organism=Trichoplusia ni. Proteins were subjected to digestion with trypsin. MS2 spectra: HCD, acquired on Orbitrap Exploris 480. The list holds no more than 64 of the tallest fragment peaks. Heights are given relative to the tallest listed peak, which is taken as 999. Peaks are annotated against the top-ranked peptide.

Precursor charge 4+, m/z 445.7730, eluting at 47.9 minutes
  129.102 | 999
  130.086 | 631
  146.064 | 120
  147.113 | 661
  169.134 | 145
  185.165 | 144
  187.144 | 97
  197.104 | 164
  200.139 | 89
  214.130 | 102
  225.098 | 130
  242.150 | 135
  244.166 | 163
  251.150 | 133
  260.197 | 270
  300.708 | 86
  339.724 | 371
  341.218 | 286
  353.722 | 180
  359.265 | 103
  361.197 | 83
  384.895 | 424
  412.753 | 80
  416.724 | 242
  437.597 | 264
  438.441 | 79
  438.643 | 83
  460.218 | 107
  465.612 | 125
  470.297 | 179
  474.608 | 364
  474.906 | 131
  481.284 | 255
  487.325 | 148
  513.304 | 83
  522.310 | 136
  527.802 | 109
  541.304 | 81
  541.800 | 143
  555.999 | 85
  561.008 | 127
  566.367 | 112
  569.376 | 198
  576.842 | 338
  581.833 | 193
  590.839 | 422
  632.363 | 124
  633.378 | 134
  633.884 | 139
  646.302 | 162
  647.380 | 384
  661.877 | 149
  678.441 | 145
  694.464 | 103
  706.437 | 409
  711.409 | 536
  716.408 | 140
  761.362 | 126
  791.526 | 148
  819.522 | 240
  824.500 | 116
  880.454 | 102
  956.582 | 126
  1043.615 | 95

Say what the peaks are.
147.113: y1
260.197: y2
359.265: y3
487.325: y4
244.166: y4²⁺
300.708: y5²⁺
824.500: y7
412.753: y7²⁺
481.284: y8²⁺
561.008: y14³⁺
569.376: b5
706.437: b6
353.722: b6²⁺
819.522: b7
956.582: b8
1043.615: b9
522.310: b9²⁺
590.839: b10²⁺
647.380: b11²⁺
711.409: b12²⁺
474.608: b12³⁺
129.102: y1-H2O
130.086: y1-NH3
470.297: y4-NH3
513.304: b9-H2O²⁺
581.833: b10-H2O²⁺
185.165: a2
678.441: a6
791.526: a7
197.104: internal SH-CO
225.098: internal SH
242.150: internal LQ
251.150: internal HI
341.218: internal LQV

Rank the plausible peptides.
VIRISHIHSHLQVIK (firm, 99%)

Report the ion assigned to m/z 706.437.
The ion b6 accounts for m/z 706.437: the first 6 residues (VIRISH), charge 1+.

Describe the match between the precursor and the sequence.
Since the calculated m/z is 445.7731, the error works out to -0.1 ppm.